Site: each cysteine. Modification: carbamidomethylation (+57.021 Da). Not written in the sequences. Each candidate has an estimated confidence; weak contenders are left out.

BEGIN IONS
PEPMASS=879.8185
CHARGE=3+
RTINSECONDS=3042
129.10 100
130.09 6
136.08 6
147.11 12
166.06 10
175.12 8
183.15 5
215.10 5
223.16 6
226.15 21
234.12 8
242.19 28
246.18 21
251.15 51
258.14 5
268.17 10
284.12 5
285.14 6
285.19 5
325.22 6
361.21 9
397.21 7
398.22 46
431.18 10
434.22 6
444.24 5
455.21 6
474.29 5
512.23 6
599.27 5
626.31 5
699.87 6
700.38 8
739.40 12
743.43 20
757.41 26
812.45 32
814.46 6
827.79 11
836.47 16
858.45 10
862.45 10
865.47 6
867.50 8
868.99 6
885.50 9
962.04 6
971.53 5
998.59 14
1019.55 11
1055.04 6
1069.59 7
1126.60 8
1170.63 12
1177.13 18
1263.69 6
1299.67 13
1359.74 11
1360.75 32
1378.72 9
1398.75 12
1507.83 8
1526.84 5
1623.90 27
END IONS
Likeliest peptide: [Carbamyl]-LKTDVDVSLPKVEGDLKGPEIDVK
ID confidence: fairly confident
Chemical formula: C116H197N29O40 | Calculated monoisotopic mass: 2636.4273 Da | Precursor error: +2.4 ppm | From protein: Neuroblast differentiation-associated protein AHNAK (AHNAK, Q09666) | Taxon: Homo sapiens | Residues whose order the peaks leave open: D4-V5, V7-S8, G14-D15, P19-E20
Identified fragments: y1 = 147.11; y2 = 246.18; y3 = 361.21; y4 = 474.29; y6 = 700.38; y7 = 757.41; y8 = 885.50; y9 = 998.59; y11 = 1170.63; y12 = 1299.67; y13 = 1398.75; y13++ = 699.87; y14 = 1526.84; y15 = 1623.90; y15++ = 812.45; y16++ = 868.99; y18++ = 962.04; y19++ = 1019.55; y21++ = 1126.60; y22++ = 1177.13; y23+++ = 827.79; b2 = 285.19; y1-NH3 = 130.09; y7-H2O = 739.40; y8-H2O = 867.50; b2-NH3 = 268.17; a1 = 129.10; internal DV = 215.10; internal PK = 226.15; internal LK = 242.19; internal GPE = 284.12; internal PKV = 325.22; internal GPEI = 397.21; internal TDVD = 431.18; internal KTDV = 444.24; internal PEID = 455.21; internal PKVEGD = 626.31

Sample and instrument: The sample was taken from Homo sapiens. Experimental condition: clinical group: histologically normal; time: fetal; material: testis; extract: basic reversed-phase peptide fractionation; method: basic reversed-phase fractionation, LTQ Orbitrap Elite; fraction: 05. Proteins were cut into peptides with trypsin. Fragmentation | HCD.